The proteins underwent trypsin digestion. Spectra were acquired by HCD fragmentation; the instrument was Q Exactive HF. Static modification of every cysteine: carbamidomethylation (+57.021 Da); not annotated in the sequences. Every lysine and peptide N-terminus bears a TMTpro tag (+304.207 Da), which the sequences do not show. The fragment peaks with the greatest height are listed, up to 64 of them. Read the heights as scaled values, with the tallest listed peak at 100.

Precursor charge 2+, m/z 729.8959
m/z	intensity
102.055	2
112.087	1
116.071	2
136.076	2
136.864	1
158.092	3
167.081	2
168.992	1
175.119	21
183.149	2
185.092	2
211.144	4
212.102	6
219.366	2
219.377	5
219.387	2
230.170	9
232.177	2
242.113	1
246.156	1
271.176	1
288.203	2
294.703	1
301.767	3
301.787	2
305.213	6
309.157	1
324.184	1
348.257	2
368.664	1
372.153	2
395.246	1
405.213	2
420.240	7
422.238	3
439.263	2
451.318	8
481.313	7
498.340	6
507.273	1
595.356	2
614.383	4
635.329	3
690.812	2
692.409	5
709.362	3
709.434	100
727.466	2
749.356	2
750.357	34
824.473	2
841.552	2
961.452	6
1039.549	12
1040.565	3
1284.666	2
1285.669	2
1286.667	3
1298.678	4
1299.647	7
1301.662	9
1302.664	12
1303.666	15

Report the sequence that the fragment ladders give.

The neutral mass of the precursor (m/z 729.8959, 2+) is 1457.777 Da.

Beginning at water plus a proton (19.018), read the y ions from the C-terminus:
y1 175.119: +156.101 = R
y2 288.203: +113.084 = L/I
y4 498.340: +210.137 = a mass that would fit L/I + P
y6 709.434: +211.094 = a mass that would fit N + P
y? 1039.549: +330.115 = an unread stretch
Remainder from the last y ion to MH+: 419.24 = D with the terminal +304.21

b series (read from the N-terminus; start 1.007, a proton):
b1 420.240: +419.233 = D with the terminal +304.21
b2 507.273: +87.033 = S
b3 635.329: +128.056 = Q
b4 750.357: +115.028 = D
b6 961.452: +211.095 = a mass that would fit N + P
b? 1284.666: +323.214 = an unread stretch
The gap from the last b ion to the whole peptide (MH+, less water) is 156.11, which corresponds to R

That gives DSQD[gap 211.095][gap 210.137]LR; these steps do not settle the rest. L stands for leucine or isoleucine, which have the same mass.

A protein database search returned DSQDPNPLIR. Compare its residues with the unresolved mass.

211.095: PN, 211.096 by calculation
210.137: PL, 210.137 by calculation
Total: 1457.780 Da calculated, 1457.777 Da from the precursor.

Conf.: confident
Fragment assignments: {"immonium R-NH3": 112.087, "y1-NH3": 158.092, "y1": 175.119, "int. PL-CO": 183.149, "int. PL": 211.144, "int. PN": 212.102, "y2-NH3": 271.176, "y2": 288.203, "cleaved tag": 305.213, "int. PNP": 309.157, "b1": 420.240, "int. PNPL": 422.238, "y4-NH3": 481.313, "y4": 498.340, "b2": 507.273, "y5-NH3": 595.356, "b3": 635.329, "y6-NH3": 692.409, "y6": 709.434, "b4": 750.357, "b6": 961.452, "y9": 1039.549, "b9": 1284.666, "b9 M+1": 1285.669, "b9 M+2": 1286.667}